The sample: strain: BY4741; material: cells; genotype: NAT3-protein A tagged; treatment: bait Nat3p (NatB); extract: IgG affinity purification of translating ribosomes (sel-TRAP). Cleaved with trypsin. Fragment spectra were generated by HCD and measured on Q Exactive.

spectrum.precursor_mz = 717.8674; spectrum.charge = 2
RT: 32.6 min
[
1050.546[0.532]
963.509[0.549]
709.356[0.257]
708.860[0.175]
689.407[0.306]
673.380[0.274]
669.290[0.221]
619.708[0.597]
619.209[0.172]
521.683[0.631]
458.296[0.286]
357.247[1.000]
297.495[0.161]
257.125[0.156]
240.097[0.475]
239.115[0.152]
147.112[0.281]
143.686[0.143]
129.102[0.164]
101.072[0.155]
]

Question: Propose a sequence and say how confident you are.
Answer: QQQSSSMSITPIK, confident

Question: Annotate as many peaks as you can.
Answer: 147.112 y1, 357.247 y3, 458.296 y4, 963.509 y9, 1050.546 y10, 257.125 b2, 129.102 y1-H2O, 239.115 b2-H2O, 240.097 b2-NH3, 101.072 a1, 708.860 prec-H2O++, 709.356 prec-NH3++

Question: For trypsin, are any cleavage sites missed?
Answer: None were missed.

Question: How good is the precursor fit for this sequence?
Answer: The calculated m/z comes out at 717.8665, for an error of +1.3 ppm.

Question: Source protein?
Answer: DNA polymerase epsilon subunit B (DPB2, P24482), residues 260 to 272.